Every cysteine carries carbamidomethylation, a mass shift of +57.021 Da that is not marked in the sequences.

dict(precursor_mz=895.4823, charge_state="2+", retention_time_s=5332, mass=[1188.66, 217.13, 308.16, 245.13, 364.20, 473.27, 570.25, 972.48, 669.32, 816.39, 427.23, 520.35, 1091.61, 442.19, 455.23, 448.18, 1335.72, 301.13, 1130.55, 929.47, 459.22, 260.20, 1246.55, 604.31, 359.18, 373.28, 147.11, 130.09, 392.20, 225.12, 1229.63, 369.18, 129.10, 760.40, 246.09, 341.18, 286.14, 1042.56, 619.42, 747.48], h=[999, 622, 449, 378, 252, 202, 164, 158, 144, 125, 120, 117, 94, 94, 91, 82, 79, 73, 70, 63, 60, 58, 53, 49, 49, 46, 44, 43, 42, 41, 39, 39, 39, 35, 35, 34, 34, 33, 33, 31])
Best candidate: (-17.03)-QVPFFPSEQQVFLLK
P(correct): 0.99
Chemical formula: C88H128N18O22
Calculated monoisotopic mass: 1788.9451 Da
Precursor error: +2.8 ppm
Share of listed intensity explained: 52%
Cleavages seen: 10 of 14
Order taken from the database: Q1-P3, S7-Q9
Fragment ions: 129.10 y1-H2O, 130.09 y1-NH3, 147.11 y1, 260.20 y2, 308.16 b3, 373.28 y3, 392.20 int PFF, 427.23 a4, 442.19 int PSEQ, 455.23 b4, 520.35 y4, 570.25 int PSEQQ, 619.42 y5, 669.32 int PSEQQV, 747.48 y6, 1091.61 y9, 1188.66 y10, 1335.72 y11

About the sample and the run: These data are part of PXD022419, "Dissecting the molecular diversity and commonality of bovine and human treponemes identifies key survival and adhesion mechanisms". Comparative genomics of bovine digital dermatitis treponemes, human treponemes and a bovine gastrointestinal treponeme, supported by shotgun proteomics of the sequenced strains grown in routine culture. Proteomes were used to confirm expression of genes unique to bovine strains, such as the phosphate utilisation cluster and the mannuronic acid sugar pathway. Experimental condition: organism: Treponema phagedenis; material: cell pellet. Protease: trypsin. The measurements were made on Q Exactive.